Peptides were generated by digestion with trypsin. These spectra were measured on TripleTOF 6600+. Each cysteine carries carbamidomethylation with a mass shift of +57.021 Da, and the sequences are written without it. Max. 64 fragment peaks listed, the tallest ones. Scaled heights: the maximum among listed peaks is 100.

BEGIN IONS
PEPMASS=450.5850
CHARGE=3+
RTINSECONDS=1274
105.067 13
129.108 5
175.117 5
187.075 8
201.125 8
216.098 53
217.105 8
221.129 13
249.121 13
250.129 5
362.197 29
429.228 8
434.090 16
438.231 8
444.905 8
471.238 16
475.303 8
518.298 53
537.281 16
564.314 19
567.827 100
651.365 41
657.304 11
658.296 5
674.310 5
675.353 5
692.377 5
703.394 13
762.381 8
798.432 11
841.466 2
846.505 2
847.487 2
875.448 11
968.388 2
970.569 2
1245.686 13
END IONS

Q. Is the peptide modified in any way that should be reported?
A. No, nothing to report.

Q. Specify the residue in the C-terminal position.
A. Lysine [K].

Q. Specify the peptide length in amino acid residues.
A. 13 residues long.

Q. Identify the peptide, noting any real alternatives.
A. SQVGFKDLLTGGK
Match probability: 99%

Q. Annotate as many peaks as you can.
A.
b2	216.098
y4	362.197
b8-H2O²⁺	429.228
b8²⁺	438.231
prec-NH3³⁺	444.905
y10²⁺	518.298
y11²⁺	567.827
y7	703.394
b7	762.381
b8	875.448
y12-NH3	1245.686

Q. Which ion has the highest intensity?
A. The ion y11²⁺ gives the peak at m/z 567.827; it corresponds to the last 11 residues (VGFKDLLTGGK), charge 2+.

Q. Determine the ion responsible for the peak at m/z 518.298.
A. The ion at m/z 518.298 is y10²⁺, corresponding to the last 10 residues (GFKDLLTGGK), charge 2+.